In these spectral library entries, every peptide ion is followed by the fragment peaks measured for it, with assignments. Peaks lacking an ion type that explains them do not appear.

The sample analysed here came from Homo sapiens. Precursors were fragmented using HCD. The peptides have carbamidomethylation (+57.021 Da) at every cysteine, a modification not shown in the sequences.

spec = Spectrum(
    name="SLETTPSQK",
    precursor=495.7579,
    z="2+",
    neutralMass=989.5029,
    Mz=[129.102,130.085,147.112,173.128,185.092,201.123,215.138,243.133,258.143,275.169,295.137,313.149,330.164,362.202,441.241,459.254,514.246,560.300,661.350,772.378,790.392],
    rel_int=[12.4,2.1,2.4,100.0,1.9,34.4,2.7,2.1,2.1,2.4,2.0,3.5,3.0,8.1,3.3,45.4,1.5,8.5,28.7,19.2,59.1],
    label=["y1-H2O","y1-NH3","y1","a2","int PS","b2","int LE-CO","int LE","y2-NH3","y2","int PSQ-H2O","int PSQ","b3","y3","y4-H2O","y4","b5-H2O","y5","y6","y7-H2O","y7"]
)
ID confidence: 99%

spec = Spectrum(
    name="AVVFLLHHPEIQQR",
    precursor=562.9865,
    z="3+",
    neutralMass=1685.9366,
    Mz=[110.071,120.081,143.118,171.113,175.119,270.181,303.178,360.228,364.234,385.711,388.209,431.241,445.238,454.241,544.321],
    rel_int=[40.2,19.3,100.0,61.4,9.0,13.4,2.5,13.9,14.8,9.7,12.9,4.5,4.6,23.5,15.8],
    label=["immonium H","immonium F","a2","b2","y1","b3","y2","int VFL","int LLH","y6^2+","int LHH","y3","y7-H2O^2+","y7^2+","y4"]
)
ID confidence: 99%

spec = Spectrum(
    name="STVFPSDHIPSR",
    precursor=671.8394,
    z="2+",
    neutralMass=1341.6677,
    Mz=[110.071,120.080,157.096,161.092,171.076,175.118,183.112,185.092,189.086,201.123,223.154,251.149,270.144,288.155,342.176,359.203,406.204,437.176,445.726,454.731,472.285,528.265,550.260,609.345,724.369,811.405,890.439,908.455,1055.523,1154.581],
    rel_int=[18.7,25.0,4.2,7.6,17.7,23.4,17.5,3.6,21.3,7.3,5.9,9.0,85.2,20.4,4.5,39.4,3.7,6.1,6.5,46.8,9.4,15.8,11.6,37.7,7.0,13.3,5.4,100.0,24.5,4.8],
    label=["immonium H","immonium F","int PS-CO","a2","b2-H2O","y1","int TV-H2O","int PS","b2","int TV","int HI-CO","int HI","b3-H2O","b3","y3-NH3","y3","y7^2+","int PSDH","y8-H2O^2+","y8^2+","y4","y9^2+","int PSDHI","y5","y6","y7","y8-H2O","y8","y9","y10"]
)
ID confidence: 99%

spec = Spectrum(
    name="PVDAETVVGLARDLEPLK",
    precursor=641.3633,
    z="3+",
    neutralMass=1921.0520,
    Mz=[102.056,129.103,130.087,143.119,147.114,157.098,159.077,169.134,171.114,173.093,173.129,183.114,183.150,187.072,197.129,201.087,201.124,211.145,215.104,227.104,229.119,260.197,312.157,316.115,357.251,383.193,512.234,556.330,595.278,599.381,605.866,761.437,770.436,783.412,805.958,806.463,854.465,854.956,863.477,913.010,1111.646,1210.714],
    rel_int=[9.9,26.8,19.9,6.5,41.9,2.4,9.4,100.0,3.4,2.8,3.1,3.6,7.1,7.1,33.4,3.1,10.8,7.6,2.6,5.9,3.4,6.1,25.0,3.1,45.2,9.6,3.4,3.1,2.6,5.3,5.6,2.7,8.1,3.0,10.2,15.8,8.6,2.4,75.5,22.3,12.0,10.8],
    label=["immonium E","y1-H2O","y1-NH3","int GL-CO","y1","int VG","int DA-CO","a2","int GL","int AE-CO","int TV-CO","int TV-H2O","int PL-CO","int DA","b2","int AE","int TV","int PL","int VD","int EP","int DL","y2","b3","int DAE","y3","b4","b5","y10^2+","b6-H2O","y5","y11^2+","y14-H2O^2+","y14^2+","b15^2+","y15^2+","y15^2+ iso1","y16-H2O^2+","y16-NH3^2+","y16^2+","y17^2+","y10","y11"]
)
ID confidence: 99%

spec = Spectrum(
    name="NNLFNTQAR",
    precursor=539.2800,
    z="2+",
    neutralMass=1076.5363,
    Mz=[120.082,158.093,175.120,201.099,211.083,212.067,229.094,229.129,230.116,246.157,262.119,324.167,325.152,342.178,357.190,374.216,457.252,458.238,475.264,571.297,572.281,589.308,718.365,719.351,736.376,832.438,849.460],
    rel_int=[10.9,4.1,14.6,4.5,2.9,31.7,54.0,1.5,1.5,7.4,4.6,4.3,18.3,30.3,4.0,8.3,1.2,1.2,17.0,8.1,16.3,61.7,5.3,9.6,100.0,1.7,35.3],
    label=["immonium F","y1-NH3","y1","a2","b2-H2O","b2-NH3","b2","y2-NH3","int TQ","y2","int FN","b3-H2O","b3-NH3","b3","y3-NH3","y3","y4-H2O","y4-NH3","y4","y5-H2O","y5-NH3","y5","y6-H2O","y6-NH3","y6","y7-NH3","y7"]
)
ID confidence: 99%

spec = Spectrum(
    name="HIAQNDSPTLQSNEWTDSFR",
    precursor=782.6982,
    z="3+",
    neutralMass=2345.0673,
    Mz=[101.071,110.072,120.081,159.092,171.113,175.119,181.097,199.108,216.098,223.156,242.152,251.150,322.189,383.677,409.220,440.251,450.246,473.723,482.730,524.248,530.265,625.295,679.319,748.336,766.349,790.869,811.375,922.415,940.418,946.439,964.454,1054.465,1077.534,1124.459,1141.493,1205.591,1269.545,1382.633],
    rel_int=[19.8,27.8,17.2,40.0,41.0,14.9,22.2,15.7,43.9,21.7,28.5,23.3,15.4,11.9,33.7,16.1,14.8,24.0,13.1,26.6,17.7,62.8,29.3,26.8,100.0,17.8,72.5,10.9,39.8,53.1,73.5,40.4,41.1,17.5,84.7,22.2,42.6,10.3],
    label=["immonium Q","immonium H","immonium F","immonium W","int PT-CO","y1","int PT-H2O","int PT","int QS","a2","int LQ","b2","b3","b7^2+","y3","int PTLQ","b4","b9-H2O^2+","b9^2+","y4","b10-H2O^2+","y5","b6","b7-H2O","b7","y13^2+","y6","y7-H2O","y7","b9-H2O","b9","y8","b10","y9-NH3","y9","b11","y10","y11"]
)
ID confidence: 99%